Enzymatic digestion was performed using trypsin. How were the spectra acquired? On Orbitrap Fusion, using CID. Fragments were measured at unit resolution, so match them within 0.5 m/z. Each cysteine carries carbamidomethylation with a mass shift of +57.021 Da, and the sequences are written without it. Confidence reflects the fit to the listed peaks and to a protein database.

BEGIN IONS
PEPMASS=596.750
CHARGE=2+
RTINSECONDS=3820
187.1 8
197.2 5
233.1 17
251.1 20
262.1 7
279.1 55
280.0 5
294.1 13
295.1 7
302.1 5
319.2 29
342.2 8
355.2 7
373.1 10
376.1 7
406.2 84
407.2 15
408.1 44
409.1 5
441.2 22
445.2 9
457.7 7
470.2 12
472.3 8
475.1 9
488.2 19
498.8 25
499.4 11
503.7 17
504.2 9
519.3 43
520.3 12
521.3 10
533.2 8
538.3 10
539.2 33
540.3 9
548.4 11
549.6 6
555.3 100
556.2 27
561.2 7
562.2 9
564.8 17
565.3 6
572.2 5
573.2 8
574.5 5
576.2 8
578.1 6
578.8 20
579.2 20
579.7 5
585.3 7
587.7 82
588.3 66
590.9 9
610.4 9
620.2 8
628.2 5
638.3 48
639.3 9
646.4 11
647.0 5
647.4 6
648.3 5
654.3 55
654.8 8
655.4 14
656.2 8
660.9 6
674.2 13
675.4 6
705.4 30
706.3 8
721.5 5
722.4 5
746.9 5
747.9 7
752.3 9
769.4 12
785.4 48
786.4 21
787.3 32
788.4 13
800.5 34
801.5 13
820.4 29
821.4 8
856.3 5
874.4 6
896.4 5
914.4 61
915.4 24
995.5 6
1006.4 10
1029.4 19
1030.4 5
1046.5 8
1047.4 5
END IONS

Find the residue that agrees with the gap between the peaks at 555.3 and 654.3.
The interval measures 99.0 and matches valine (V), residue mass 99.1.

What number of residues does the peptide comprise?
9 amino acid residues.

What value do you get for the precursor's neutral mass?
Taking the proton mass 1.00728 off the m/z and then multiplying by 2 gives 1191.485 Da.

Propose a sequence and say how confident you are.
{"YDEMVNFM[Oxidation]K": "99%"}

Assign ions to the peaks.
555.3 is y4, 587.7 is precursor-18(2+), 914.4 is y7, 654.3 is y5, 279.1 is b2, 638.3 is b5, 785.4 is y6, 408.1 is b3, 539.2 is b4, 556.2 is y4 M+1, 915.4 is y7 M+1, 441.2 is y3, 786.4 is y6 M+1, 251.1 is a2, 1029.4 is y8, 294.1 is y2, 538.3 is y4-17, 752.3 is b6, 639.3 is b5 M+1, 540.3 is b4 M+1, 1046.5 is b8, 620.2 is b5-18, 457.7 is y7(2+), 409.1 is b3 M+1, 1030.4 is y8 M+1, 1047.4 is b8 M+1, 896.4 is y7-18

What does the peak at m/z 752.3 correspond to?
mz=752.3; ion=b6; description=the first 6 residues (YDEMVN), charge 1+